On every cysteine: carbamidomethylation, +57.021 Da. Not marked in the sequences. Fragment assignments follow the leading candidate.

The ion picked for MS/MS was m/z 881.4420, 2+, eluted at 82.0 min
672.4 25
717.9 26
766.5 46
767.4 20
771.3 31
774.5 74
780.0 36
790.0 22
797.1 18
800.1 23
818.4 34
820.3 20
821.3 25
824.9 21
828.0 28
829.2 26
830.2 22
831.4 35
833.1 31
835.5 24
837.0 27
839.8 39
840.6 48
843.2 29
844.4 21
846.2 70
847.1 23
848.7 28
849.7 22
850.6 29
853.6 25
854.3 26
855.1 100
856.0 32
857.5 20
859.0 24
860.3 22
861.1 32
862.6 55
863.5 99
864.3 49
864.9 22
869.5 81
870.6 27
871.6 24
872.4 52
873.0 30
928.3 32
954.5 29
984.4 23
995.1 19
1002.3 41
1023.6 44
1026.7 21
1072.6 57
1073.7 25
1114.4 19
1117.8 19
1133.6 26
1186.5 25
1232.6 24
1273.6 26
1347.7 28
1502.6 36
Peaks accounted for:
mz,ion
672.4,y6
771.3,y7 +V
1072.6,y10 +GPM(+15.99)
1232.6,y11 +C
1347.7,y12 +D
717.9,y13²⁺ +S
774.5,y14²⁺ +L
1502.6,b14
872.4,precursor-H2O²⁺
1073.7,y10 13C
Best candidate: VDLSDCGPM(+15.99)VLDALLK, high, 99%
Modifications: oxidation on M9 | Elemental formula: C75H128N18O26S2 | Explained intensity: 18% | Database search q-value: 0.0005 | Measured neutral mass: 1760.869 Da | Order not shown by the fragments: V1-D2, G7-M9, L11-L14, L15-K16

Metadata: Proteins were subjected to digestion with trypsin. The data were collected using CID fragmentation. Fragment m/z values are accurate only to about 0.5.